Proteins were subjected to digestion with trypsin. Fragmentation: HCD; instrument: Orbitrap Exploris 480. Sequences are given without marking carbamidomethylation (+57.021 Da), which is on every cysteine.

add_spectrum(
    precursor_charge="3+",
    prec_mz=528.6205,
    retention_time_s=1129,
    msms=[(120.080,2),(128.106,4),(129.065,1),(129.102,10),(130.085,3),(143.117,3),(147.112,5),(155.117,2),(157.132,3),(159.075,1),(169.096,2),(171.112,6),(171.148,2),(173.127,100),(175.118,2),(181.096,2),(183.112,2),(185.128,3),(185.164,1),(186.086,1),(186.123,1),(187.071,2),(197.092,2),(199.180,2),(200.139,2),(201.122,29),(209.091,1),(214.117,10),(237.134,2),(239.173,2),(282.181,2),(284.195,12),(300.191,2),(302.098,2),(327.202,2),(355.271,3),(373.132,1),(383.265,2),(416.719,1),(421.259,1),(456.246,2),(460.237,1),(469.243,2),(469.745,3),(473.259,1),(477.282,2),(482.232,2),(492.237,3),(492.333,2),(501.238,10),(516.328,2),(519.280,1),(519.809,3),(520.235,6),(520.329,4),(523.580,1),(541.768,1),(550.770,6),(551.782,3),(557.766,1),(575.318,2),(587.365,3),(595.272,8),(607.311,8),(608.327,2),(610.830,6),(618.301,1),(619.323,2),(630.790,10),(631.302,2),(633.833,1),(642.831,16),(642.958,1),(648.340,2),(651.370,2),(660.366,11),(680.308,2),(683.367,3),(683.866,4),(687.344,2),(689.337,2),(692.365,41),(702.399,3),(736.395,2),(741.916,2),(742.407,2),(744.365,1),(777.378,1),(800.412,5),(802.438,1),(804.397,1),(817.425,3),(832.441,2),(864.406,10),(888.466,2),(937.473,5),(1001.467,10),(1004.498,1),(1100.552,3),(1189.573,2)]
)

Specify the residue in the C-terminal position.
Residue: lysine (K).

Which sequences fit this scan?
TVVALVHSEKPM[Oxidation]EK
Conf.: confident, 99%

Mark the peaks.
- 129.102: y1-H2O
- 130.085: y1-NH3
- 143.117: internal VA-CO
- 147.112: y1
- 157.132: internal AL-CO
- 171.112: internal VA
- 173.127: a2
- 183.112: b2-H2O
- 185.128: internal AL
- 201.122: b2
- 237.134: internal VH
- 282.181: b3-H2O
- 284.195: internal VAL
- 300.191: b3
- 383.265: internal VVAL
- 456.246: y4-CH4SO
- 482.232: internal HSEK
- 492.237: y8-H2O++
- 501.238: y8++
- 541.768: y9-H2O++
- 550.770: y9++
- 575.318: y10-CH4SO++
- 607.311: y10++
- 610.830: y11-CH4SO++
- 642.831: y11++
- 648.340: y5
- 660.366: y12-CH4SO++
- 683.367: y12-H2O++
- 683.866: y12-H2O++ M+1
- 692.365: y12++
- 777.378: y6
- 800.412: y7-CH4SO
- 864.406: y7
- 937.473: y8-CH4SO
- 1001.467: y8

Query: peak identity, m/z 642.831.
The ion y11++ gives the peak at m/z 642.831; it corresponds to the last 11 residues (ALVHSEKPMEK), charge 2+.

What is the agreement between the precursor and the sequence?
Taking 528.6202 as the calculated m/z, the error equals +0.5 ppm.